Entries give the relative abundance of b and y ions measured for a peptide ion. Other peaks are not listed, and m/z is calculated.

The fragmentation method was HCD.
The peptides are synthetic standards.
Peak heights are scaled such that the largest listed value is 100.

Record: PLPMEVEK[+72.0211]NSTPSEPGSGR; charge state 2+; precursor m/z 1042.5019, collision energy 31
175.119	56 (y1)
211.144	24 (b2)
232.140	7 (y2)
308.197	13 (b3)
376.194	6 (y4)
444.215	5 (y9(2+))
473.247	100 (y5)
602.289	13 (y6)
667.348	7 (b6)
689.321	5 (y7)
709.331	2 (y13(2+))
786.374	73 (y8)
796.391	3 (b7)
806.382	2 (b14(2+))
887.422	22 (y9)
937.433	70 (y17(2+))
955.446	4 (b18(2+))
974.454	31 (y10)
993.975	11 (y18(2+))
996.507	6 (b8)
1088.497	56 (y11)
1110.550	5 (b9)
1288.613	21 (y12)
1298.630	4 (b11)
1417.655	32 (y13)
1482.714	8 (b13)
1516.724	4 (y14)
1611.757	12 (b14)

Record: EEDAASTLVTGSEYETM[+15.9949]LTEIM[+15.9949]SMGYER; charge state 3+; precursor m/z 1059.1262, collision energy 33
175.119	100 (y1)
304.162	30 (y2)
516.194	31 (b5)
524.246	91 (y4)
655.287	22 (y5)
704.273	38 (b7)
742.319	87 (y6)
817.357	35 (b8)
889.354	53 (y7)
916.426	51 (b9)
1002.438	52 (y8)
1017.474	34 (b10)
1131.481	46 (y9)
1232.529	100 (y10)
1345.613	72 (y11)

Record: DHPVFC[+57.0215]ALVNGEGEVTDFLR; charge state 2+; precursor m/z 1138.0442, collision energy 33
175.119	21 (y1)
253.093	100 (b2)
288.203	3 (y2)
350.146	21 (b3)
435.271	38 (y3)
449.214	22 (b4)
550.298	3 (y4)
596.283	9 (b5)
651.346	7 (y5)
750.414	8 (y6)
756.313	7 (b6)
827.350	11 (b7)
879.457	2 (y7)
936.479	19 (y8)
940.435	12 (b8)
1012.001	3 (y18(2+))
1039.503	8 (b9)
1065.521	6 (y9)
1080.531	2 (y19(2+))
1122.543	24 (y10)
1236.585	49 (y11)
1335.654	37 (y12)
1339.610	2 (b12)
1448.738	21 (y13)
1519.775	22 (y14)
1679.806	21 (y15)
1826.874	18 (y16)
1925.943	4 (y17)

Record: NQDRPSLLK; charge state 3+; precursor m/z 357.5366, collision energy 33
130.602	1 (y2(2+))
147.113	100 (y1)
187.144	7 (y3(2+))
243.109	3 (b2)
260.197	65 (y2)
279.186	13 (y5(2+))
357.237	25 (y6(2+))
373.281	19 (y3)
414.751	19 (y7(2+))
460.313	30 (y4)
478.780	1 (y8(2+))
514.237	2 (b4)
557.366	13 (y5)

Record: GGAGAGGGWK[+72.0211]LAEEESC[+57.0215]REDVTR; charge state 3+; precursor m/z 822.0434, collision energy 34
115.050	5 (b2)
175.119	38 (y1)
186.087	20 (b3)
243.109	42 (b4)
276.167	5 (y2)
314.146	17 (b5)
375.235	50 (y3)
490.262	13 (y4)
1018.971	44 (y16(2+))
1047.481	54 (y17(2+))
1075.992	100 (y18(2+))
1140.021	54 (y20(2+))

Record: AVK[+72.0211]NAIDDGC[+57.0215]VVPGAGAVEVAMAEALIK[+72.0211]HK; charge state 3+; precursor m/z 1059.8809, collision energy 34
147.113	23 (y1)
171.113	20 (b2)
284.172	37 (y2)
371.229	56 (b3)
484.288	46 (y3)
485.272	12 (b4)
556.309	67 (b5)
597.372	31 (y4)
669.393	14 (b6)
710.456	14 (y5)
781.493	22 (y6)
910.536	25 (y7)
932.503	87 (y18(2+))
956.468	8 (b9)
981.573	42 (y8)
1112.613	40 (y9)
1116.499	18 (b10)
1183.650	64 (y10)
1282.719	22 (y11)
1411.761	38 (y12)
1510.830	19 (y13)
1581.867	9 (y14)
1638.888	23 (y15)
1864.000	100 (y18)

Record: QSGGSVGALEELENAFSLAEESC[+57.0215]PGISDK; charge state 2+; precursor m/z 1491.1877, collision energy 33
349.172	40 (y3)
616.330	100 (y6)
863.393	29 (y8)
1192.515	27 (y11)
1392.631	29 (y13)

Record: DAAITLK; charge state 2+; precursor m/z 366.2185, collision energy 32
147.113	25 (y1)
187.071	59 (b2)
237.668	1 (y4(2+))
258.108	13 (b3)
260.197	20 (y2)
273.186	2 (y5(2+))
308.705	1 (y6(2+))
361.245	35 (y3)
371.193	1 (b4)
472.240	1 (b5)
474.329	36 (y4)
545.366	100 (y5)
585.324	1 (b6)
616.403	5 (y6)